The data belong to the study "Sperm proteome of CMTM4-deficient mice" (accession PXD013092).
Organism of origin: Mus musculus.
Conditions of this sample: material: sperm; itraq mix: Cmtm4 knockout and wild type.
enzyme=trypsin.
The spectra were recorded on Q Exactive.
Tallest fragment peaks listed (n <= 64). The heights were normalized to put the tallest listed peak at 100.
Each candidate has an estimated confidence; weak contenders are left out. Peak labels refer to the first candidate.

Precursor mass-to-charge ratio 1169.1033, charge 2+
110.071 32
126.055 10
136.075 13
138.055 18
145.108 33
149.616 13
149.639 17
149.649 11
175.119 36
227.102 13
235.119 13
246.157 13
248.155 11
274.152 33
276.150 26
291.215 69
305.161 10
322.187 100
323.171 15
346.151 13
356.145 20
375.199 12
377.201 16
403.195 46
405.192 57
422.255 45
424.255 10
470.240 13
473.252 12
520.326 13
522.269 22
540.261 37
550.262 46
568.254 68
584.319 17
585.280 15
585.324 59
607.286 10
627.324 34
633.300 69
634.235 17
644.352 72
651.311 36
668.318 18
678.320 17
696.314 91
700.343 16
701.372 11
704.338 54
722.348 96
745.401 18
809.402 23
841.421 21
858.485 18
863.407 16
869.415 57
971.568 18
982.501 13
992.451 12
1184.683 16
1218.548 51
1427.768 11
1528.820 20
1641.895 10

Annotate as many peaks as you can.
136.075 immonium Y, 145.108 tag ion, 175.119 y1+, 248.155 a1+, 276.150 b1+, 305.161 y2-NH3+, 322.187 y2+, 323.171 PGPA internal, 377.201 a2+, 405.192 b2+, 470.240 PGPAF internal, 473.252 y4-NH3+, 540.261 a3+, 568.254 b3+, 627.324 y6-NH3+, 644.352 y6+, 668.318 a4+, 696.314 b4+, 745.401 y7+, 809.402 b5+, 858.485 y8+, 971.568 y9+, 1184.683 y11+, 1427.768 y13+, 1528.820 y14+, 1641.895 y15+

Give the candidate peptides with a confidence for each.
[iTRAQ4plex]-MEYQLTNENVILTPGPAFR (99%)

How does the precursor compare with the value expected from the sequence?
Calculation gives m/z 1169.1051, hence an error of -1.5 ppm.

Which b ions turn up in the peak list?
b1, b2, b3, b4 and b5.

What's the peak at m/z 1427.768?
The ion at m/z 1427.768 is y13+, corresponding to the last 13 residues (NENVILTPGPAFR), charge 1+.

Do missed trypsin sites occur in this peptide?
No site was missed.